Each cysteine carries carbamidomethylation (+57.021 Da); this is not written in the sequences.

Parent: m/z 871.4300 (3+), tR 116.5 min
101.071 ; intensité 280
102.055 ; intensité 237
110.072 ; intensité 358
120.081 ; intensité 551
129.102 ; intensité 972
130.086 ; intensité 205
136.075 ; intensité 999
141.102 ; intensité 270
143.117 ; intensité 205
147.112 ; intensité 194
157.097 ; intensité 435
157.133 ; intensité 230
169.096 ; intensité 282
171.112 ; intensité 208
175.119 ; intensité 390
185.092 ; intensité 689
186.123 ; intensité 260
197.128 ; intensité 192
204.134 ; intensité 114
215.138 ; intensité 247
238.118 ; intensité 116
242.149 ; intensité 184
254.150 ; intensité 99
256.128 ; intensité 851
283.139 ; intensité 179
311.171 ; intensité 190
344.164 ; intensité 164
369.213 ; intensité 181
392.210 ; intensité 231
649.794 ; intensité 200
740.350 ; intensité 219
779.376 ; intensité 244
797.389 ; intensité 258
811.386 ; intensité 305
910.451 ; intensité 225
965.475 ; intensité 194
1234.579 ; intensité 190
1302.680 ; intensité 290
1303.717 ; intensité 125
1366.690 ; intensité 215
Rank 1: SPALEDADFDGKPM(+15.99)VLVAGQYSTGK (prob. 90%)
Modified residues: oxidation on M14
Calculated monoisotopic mass: 2611.2476 Da
Bonds covered: 11 of 24
Protein: EH domain-containing protein 2 (EHD2, Q9NZN4)
Neutral mass: 2611.268 Da
Order not shown by the fragments: S1-P2, E5-K12, P13-L16, Q20-Y21, S22-T23
Matched peaks: 136.075 imm(Y); 129.102 y1-H2O; 256.128 b3; 185.092 b2; 120.081 imm(F); 157.097 a2; 811.386 y8; 169.096 int(PA); 101.071 imm(Q); 141.102 int(PA-CO); 186.123 y2-H2O; 102.055 imm(E); 392.210 y4; 910.451 y9; 740.350 y7; 1366.690 y13; 171.112 int(VA); 143.117 int(VA-CO); 130.086 y1-NH3; 965.475 b19(2+); 147.112 y1; 369.213 b4; 344.164 int(PM(+15.99)V); 238.118 b3-H2O; 204.134 y2

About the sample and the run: Species: Homo sapiens. Sample details: strain: primary human umbilical vein endothelial cells (HUVEC); material: cells; extract: nuclear protein fraction; treatment: untreated control; method: Q Exactive, data-dependent label-free. Acquired with HCD fragmentation.